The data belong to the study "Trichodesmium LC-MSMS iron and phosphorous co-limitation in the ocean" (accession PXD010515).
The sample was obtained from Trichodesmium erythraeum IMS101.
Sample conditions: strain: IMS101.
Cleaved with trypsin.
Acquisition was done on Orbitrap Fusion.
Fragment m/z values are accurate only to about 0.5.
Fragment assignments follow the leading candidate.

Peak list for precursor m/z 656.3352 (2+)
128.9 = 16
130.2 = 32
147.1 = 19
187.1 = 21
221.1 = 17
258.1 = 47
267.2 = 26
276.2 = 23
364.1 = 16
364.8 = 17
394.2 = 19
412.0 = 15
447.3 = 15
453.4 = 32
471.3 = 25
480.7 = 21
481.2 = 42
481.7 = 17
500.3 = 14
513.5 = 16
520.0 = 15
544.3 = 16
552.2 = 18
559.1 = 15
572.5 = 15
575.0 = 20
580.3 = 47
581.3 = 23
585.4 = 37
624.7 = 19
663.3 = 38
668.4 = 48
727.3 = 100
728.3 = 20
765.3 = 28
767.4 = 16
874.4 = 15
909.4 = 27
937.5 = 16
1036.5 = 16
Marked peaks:
  147.1 y1 +K
  276.2 y2 +E
  585.4 y5 +PLV
  481.2 b4
  580.3 b5 +V
  727.3 b6 +M(+15.99)
  364.1 b6++
  937.5 b8 +PL
  1036.5 b9 +V
  258.1 y2-H2O
  471.3 y4-NH3
  187.1 a2
  552.2 a5
  909.4 a8
  581.3 b5 iso1
  728.3 b6 iso1
Best match: DVEHVM(+15.99)PLVEK 0.99
Modified residues: oxidation on M6
Molecular formula: C57H94N14O19S
Theoretical neutral mass: 1310.6540 Da
Share of listed intensity explained: 50%
Bond coverage: 6 of 10
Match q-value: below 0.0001
Measured neutral mass: 1310.656 Da
Residues the ladder does not order: D1-H4, P7-L8